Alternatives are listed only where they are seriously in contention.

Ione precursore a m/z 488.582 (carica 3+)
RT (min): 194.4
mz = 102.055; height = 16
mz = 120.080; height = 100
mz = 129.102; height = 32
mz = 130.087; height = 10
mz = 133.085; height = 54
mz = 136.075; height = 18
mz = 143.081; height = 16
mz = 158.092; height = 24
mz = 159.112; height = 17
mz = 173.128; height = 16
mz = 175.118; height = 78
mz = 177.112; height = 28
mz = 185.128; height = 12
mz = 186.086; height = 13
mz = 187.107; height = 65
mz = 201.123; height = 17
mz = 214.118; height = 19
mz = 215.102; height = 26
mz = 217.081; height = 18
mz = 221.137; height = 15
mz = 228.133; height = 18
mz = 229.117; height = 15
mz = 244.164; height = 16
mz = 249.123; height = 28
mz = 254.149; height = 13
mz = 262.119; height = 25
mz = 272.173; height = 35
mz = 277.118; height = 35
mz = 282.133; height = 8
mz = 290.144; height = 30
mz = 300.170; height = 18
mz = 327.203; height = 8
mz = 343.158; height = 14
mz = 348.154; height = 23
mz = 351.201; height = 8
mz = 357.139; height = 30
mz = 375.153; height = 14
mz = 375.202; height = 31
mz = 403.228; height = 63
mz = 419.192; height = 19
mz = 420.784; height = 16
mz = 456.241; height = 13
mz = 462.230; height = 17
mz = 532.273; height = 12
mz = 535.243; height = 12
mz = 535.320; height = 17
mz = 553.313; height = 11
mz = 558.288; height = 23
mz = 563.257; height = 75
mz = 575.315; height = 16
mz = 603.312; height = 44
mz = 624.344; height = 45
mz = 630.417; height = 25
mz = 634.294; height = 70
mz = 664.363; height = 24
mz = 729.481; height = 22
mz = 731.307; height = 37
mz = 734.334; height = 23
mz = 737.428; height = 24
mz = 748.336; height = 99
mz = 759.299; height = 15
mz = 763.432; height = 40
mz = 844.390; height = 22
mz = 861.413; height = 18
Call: FEAAALLNAC(+57.02)LDR
Match probability: 99%
Mods: carbamidomethylation on C10
Molecular formula: C63H102N18O20S
Matched intensity: 53%
Bonds covered: 10 of 12
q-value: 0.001
Precursor neutral mass: 1462.724 Da
Order taken from the database: F1-E2, A5-L6
Annotation: y1 at 175.118, y2 at 290.144, y3 at 403.228, y4 at 563.257, y4²⁺ at 282.133, y5 at 634.294, y6 at 748.336, y7 at 861.413, b2 at 277.118, b3 at 348.154, b4 at 419.192, b6 at 603.312, y1-NH3 at 158.092, y6-NH3 at 731.307, y7-NH3 at 844.390, a2 at 249.123, a6 at 575.315, int(AA) at 143.081, int(AL) at 185.128, int(NA) at 186.086, int(LD-CO) at 201.123, int(AAA) at 214.118, int(LN) at 228.133, int(LD) at 229.117, int(AAAL) at 327.203, int(EAAA) at 343.158, immonium E at 102.055, immonium F at 120.080

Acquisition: The sample: organism: Synechococcus; treatment: cyanophage infection. The proteins had been digested by trypsin. The mass spectrometer used was Q Exactive, with HCD as the fragmentation method.